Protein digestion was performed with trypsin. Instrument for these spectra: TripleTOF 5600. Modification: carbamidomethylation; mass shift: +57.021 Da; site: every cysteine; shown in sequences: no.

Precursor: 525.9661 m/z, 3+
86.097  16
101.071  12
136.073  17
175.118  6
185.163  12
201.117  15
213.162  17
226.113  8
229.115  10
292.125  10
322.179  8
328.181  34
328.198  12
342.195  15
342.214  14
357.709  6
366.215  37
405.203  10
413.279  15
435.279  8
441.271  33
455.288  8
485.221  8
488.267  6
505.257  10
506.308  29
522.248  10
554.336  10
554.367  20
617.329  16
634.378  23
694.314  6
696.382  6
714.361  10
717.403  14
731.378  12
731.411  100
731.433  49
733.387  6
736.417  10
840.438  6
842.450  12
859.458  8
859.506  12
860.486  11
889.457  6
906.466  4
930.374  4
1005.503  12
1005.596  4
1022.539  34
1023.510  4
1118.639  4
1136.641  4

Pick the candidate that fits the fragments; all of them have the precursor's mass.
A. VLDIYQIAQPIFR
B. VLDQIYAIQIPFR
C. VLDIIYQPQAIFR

C; VLDIIYQPQAIFR. Ion matches (b and y): 7 for A, 3 for B and 10 for C.

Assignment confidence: 0.99
Annotation: 731.41 (y6); 366.22 (y6++); 328.18 (b3); 1022.54 (y8); 441.27 (b4); 506.31 (y4); 634.38 (y5); 213.16 (b2); 617.33 (y5-NH3); 86.10 (imm L/I); 413.28 (a4); 185.16 (a2); 101.07 (imm Q); 842.45 (y7-NH3); 1005.50 (y8-NH3); 435.28 (y3); 455.29 (internal-LDII); 175.12 (y1)